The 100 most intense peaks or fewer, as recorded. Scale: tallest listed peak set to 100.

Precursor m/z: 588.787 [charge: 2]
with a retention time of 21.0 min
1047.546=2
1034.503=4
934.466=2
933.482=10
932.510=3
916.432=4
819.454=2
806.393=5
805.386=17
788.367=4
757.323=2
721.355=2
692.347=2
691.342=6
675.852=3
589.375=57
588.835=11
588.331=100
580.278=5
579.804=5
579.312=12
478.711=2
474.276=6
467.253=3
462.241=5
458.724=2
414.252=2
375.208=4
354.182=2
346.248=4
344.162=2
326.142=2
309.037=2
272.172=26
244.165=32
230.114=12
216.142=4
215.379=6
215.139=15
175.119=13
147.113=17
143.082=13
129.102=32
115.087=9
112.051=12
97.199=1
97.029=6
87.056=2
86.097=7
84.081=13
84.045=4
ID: AATQNTQSMPK - 0.99
PTMs: none; Formula: C47H81N15O18S; Share of listed intensity explained: 35%; Bonds covered: 7 of 10; Taxon: Mus musculus; Order not fixed by the main ion series: T3-Q4, T6-Q7
Annotated peaks: 84.045 imm(Q-NH3); 84.081 imm(K-NH3); 87.056 imm(N); 115.087 a(2); 129.102 y(1)-H2O; 143.082 b(2); 147.113 y(1); 244.165 y(2); 354.182 b(4)-H2O; 375.208 y(3); 462.241 y(4); 580.278 precursor-NH3^2; 691.342 y(6); 692.347 y(6)+i; 788.367 y(7)-NH3; 805.386 y(7); 806.393 y(7)+i; 916.432 y(8)-NH3; 1034.503 y(9)

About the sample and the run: Sample organism: Mus musculus. Recorded for this sample: material: nuclear extract; extract: GFP-trap immunoprecipitate. The sample was digested using trypsin. The measurements used Q Exactive HF-X as the mass spectrometer and HCD for fragmentation.